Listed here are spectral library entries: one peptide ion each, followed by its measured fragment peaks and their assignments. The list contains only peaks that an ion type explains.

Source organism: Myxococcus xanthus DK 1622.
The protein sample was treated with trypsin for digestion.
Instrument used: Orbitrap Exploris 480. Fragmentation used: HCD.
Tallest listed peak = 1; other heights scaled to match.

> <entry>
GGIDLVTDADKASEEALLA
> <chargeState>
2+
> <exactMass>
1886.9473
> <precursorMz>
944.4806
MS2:
330.130 0.10 "internal EEA"
343.162 0.48 "b4"
428.251 0.20 "a5"
456.244 0.55 "b5"
555.313 0.45 "b6"
656.364 0.10 "b7"
677.826 0.19 "b14-H2O 2+"
686.829 0.16 "b14 2+"
742.351 0.23 "b15-H2O 2+"
751.357 0.74 "b15 2+"
777.868 0.34 "b16-H2O 2+"
786.876 1.00 "b16 2+"
843.419 0.14 "b17 2+"
957.467 0.14 "b10"
1156.571 0.17 "b12"
1243.621 0.10 "b13"
1333.670 0.18 "y13"
1372.675 0.11 "b14"
1373.686 0.14 "b14 13C"
1432.709 0.10 "y14"
1501.724 0.13 "b15"
1572.728 0.42 "b16"
1685.827 0.20 "b17"
Match probability: 99%

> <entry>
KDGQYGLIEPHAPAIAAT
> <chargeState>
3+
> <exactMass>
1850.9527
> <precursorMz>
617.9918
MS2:
282.180 0.12 "internal PAI"
292.129 0.06 "internal QY"
353.218 0.14 "internal APAI"
415.729 0.20 "y9-H2O 2+"
424.255 0.06 "internal PAIAA"
474.245 0.07 "internal PHAPA"
587.331 0.08 "internal PHAPAI"
592.278 0.05 "b5"
611.988 0.50 "prec-H2O 3+"
619.810 0.30 "b11 2+"
646.325 0.11 "b12-H2O 2+"
649.301 0.06 "b6"
655.325 0.46 "b12 2+"
703.379 0.08 "y14-H2O 2+"
703.863 0.07 "b13 2+"
730.875 0.06 "b14-NH3 2+"
739.375 1.00 "b14 2+"
762.374 0.16 "b7"
776.401 0.08 "y15 2+"
787.401 0.10 "b15-NH3 2+"
795.918 0.76 "b15 2+"
830.460 0.07 "y9-H2O"
831.436 0.69 "b16 2+"
858.449 0.06 "b8-NH3"
866.949 0.15 "b17 2+"
875.452 0.14 "b8"
1004.507 0.33 "b9"
1238.617 0.07 "b11"
1309.656 0.28 "b12"
Match probability: 99%

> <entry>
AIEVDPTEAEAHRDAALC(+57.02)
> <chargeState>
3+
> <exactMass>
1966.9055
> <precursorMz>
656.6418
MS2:
292.132 0.16 "y2"
310.140 0.04 "internal PTE-H2O"
314.172 0.28 "b3"
326.135 0.10 "internal EVD-H2O"
328.150 0.04 "internal PTE"
344.145 0.05 "internal EVD"
399.187 0.03 "internal PTEA"
413.242 0.03 "b4"
621.778 0.03 "y11 2+"
672.299 0.06 "y12 2+"
705.332 0.10 "y6"
711.824 0.09 "y13-H2O 2+"
720.830 1.00 "y13 2+"
769.332 0.03 "y14-H2O 2+"
769.838 0.03 "y14-NH3 2+"
778.344 0.43 "y14 2+"
794.373 0.05 "b15-H2O 2+"
803.378 0.13 "b15 2+"
827.878 0.34 "y15 2+"
842.394 0.15 "y7"
883.395 0.21 "y16-H2O 2+"
892.401 0.59 "y16 2+"
913.431 0.15 "y8"
1042.473 0.13 "y9"
1113.511 0.16 "y10"
1242.552 0.07 "y11"
1343.603 0.05 "y12"
1440.654 0.07 "y13"
Match probability: 99%